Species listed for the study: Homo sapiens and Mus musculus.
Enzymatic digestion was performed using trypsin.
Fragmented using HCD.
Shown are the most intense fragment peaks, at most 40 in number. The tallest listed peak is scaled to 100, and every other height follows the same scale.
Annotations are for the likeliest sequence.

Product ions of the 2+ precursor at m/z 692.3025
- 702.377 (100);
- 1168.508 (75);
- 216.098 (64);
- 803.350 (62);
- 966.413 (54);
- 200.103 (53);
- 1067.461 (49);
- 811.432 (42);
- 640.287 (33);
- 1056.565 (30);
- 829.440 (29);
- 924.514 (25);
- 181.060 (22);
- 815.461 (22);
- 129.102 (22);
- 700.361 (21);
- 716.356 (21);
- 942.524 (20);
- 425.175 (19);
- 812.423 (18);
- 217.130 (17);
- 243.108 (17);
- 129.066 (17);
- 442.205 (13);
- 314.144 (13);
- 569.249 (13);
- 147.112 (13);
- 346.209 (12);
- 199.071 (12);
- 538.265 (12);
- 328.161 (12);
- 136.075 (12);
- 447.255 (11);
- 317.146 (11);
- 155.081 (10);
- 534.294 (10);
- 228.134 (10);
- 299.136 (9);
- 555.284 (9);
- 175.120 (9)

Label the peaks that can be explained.
175.120 is y1, 569.249 is y4, 640.287 is y5, 803.350 is y6, 966.413 is y7, 1067.461 is y8, 1168.508 is y9, 216.098 is b2, 317.146 is b3, 199.071 is b2-17, 299.136 is b3-18, 136.075 is imm Y

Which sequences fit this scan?
SQTTYYAQCYR
Certainty: 0.99

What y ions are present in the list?
y1, y4, y5, y6, y7, y8 and y9.

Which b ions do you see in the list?
b2 and b3.

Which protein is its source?
Endophilin-B2 (SH3GLB2, Q9NR46, Homo sapiens), residues 259 to 269 (shared; other genes: 1).

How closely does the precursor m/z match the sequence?
Using the theoretical m/z of 692.3035, one obtains an error of -1.5 ppm.